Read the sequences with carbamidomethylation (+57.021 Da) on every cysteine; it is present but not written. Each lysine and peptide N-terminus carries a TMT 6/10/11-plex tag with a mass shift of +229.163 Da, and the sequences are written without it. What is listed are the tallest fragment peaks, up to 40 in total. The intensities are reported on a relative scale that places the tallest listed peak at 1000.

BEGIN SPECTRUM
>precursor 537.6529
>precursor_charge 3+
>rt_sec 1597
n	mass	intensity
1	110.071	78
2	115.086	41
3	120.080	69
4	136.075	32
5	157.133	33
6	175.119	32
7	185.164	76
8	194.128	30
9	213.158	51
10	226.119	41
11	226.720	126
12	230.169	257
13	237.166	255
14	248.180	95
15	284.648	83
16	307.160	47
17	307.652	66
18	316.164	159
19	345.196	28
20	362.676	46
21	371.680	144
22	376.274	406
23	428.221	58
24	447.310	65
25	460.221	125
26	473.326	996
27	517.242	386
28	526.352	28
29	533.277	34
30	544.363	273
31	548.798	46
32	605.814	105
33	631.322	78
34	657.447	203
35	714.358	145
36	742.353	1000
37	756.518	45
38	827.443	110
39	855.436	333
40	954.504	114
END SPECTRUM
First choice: DDGPQIVIAPK (firm)
PTMs: only the fixed ones | Chemical formula: C67[13C]8H125N15[15N]2O21 | Residues the ladder does not order: P4-Q5
Peak annotations:
mz,ion
185.16,IV-CO internal
213.16,IV internal
226.12,PQ internal
230.17,whole tag
237.17,y2++
345.20,b1
376.27,y1
460.22,b2
473.33,y2
517.24,b3
526.35,y3-H2O
544.36,y3
657.45,y4
714.36,a5
742.35,b5
756.52,y5
827.44,a6
855.44,b6
954.50,b7

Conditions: Sample from Arabidopsis thaliana. Sample details: material: whole seedlings. Proteins were proteolysed with trypsin. Fragmentation by HCD; spectra measured on Q Exactive.